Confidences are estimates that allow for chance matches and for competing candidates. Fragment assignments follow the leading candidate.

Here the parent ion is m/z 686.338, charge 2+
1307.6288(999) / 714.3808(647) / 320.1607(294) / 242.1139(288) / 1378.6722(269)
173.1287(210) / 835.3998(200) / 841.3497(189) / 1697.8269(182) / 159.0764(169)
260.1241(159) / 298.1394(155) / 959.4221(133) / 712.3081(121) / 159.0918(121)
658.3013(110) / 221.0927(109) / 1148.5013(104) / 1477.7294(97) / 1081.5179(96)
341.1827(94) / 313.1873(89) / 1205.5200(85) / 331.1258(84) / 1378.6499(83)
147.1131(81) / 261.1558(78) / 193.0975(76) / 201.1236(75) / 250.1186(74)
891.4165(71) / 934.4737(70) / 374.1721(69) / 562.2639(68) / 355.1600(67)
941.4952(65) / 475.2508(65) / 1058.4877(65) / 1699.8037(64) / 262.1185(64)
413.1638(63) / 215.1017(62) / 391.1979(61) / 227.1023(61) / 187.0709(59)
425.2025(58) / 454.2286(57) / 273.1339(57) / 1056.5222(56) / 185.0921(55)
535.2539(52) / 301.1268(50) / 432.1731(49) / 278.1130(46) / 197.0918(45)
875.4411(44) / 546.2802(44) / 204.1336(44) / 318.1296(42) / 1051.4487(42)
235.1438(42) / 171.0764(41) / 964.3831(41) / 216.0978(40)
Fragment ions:
147.1131  y1 +K
261.1558  y2 +N
475.2508  y4 +DV
546.2802  y5 +A
714.3808  y7 +PA
941.4952  y9 +NL
1056.5222  y10 +D
215.1017  b2 +[Acetyl]-AT
658.3013  b6
197.0918  b2-H2O
298.1394  b3-H2O
413.1638  b4-H2O
Leading candidate: [Acetyl]-ATTDNLPAADVNK
Estimated probability: 99%
Elemental formula: C57H94N16O23
Matched intensity: 20%
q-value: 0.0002
Protein match: Glucose-methanol-choline oxidoreductase N-terminal domain-containing protein (BJF96_g7313, A0A2J8FBV7)
Position in protein: 2-14
Measured neutral mass: 1370.661 Da
Order taken from the database: A1-T2, N5-L6, P7-A8, D10-V11

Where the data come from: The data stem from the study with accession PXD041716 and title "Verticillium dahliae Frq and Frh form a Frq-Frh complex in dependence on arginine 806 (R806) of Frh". The sample derives from Verticillium dahliae JR2. Sample conditions: strain: JR2; material: mycelium; medium: simulated xylem medium; time: 2 days; extract: GFP pull-down eluate. The proteins had been digested by trypsin. Which instrument? Q Exactive HF. The peak lists were processed by MaxQuant, which moves fragments of known charge to their 1+ m/z.